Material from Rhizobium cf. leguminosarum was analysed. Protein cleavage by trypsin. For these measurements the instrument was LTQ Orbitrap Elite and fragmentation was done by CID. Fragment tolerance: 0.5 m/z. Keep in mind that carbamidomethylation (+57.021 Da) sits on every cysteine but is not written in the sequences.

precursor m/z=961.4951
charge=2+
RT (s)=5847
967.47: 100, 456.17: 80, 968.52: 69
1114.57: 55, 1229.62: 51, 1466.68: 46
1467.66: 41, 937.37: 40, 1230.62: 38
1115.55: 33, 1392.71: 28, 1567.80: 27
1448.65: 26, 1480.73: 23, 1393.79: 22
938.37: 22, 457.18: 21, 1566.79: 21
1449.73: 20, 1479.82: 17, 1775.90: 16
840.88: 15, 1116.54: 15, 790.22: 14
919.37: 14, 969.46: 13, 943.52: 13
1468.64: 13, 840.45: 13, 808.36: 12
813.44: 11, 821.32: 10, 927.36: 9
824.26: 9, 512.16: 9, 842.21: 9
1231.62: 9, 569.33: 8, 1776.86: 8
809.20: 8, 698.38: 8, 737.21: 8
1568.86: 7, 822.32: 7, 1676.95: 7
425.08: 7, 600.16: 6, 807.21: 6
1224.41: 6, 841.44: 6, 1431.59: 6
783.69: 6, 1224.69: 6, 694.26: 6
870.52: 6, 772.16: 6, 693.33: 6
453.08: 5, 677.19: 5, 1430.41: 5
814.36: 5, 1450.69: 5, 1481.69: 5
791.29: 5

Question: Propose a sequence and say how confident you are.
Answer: ELLSSYDFPGDEIPIVK [0.99]

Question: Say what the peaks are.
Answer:
- y4, 456.17
- y5 +I, 569.33
- y6 +E, 698.38
- y7 +D, 813.44
- y8 +G, 870.52
- y9 +P, 967.47
- y10 +F, 1114.57
- y11 +D, 1229.62
- y12 +Y, 1392.71
- y13 +S, 1479.82
- y14 +S, 1566.79
- y15++ +L, 840.45
- b6, 693.33
- b7 +D, 808.36
- b11, 1224.41
- b13 +EI, 1466.68
- b15 +PI, 1676.95
- b16 +V, 1775.90
- b5-H2O, 512.16
- b7-H2O, 790.22
- b8-H2O, 937.37
- b13-H2O, 1448.65
- y4 13C, 457.18
- b7-H2O 13C, 791.29
- b7 13C, 809.20
- y7 13C, 814.36
- b8-H2O 13C, 938.37
- y9 13C, 968.52
- y10 13C, 1115.55
- y11 13C, 1230.62
- y12 13C, 1393.79
- b13-H2O 13C, 1449.73
- b13 13C, 1467.66
- b16 13C, 1776.86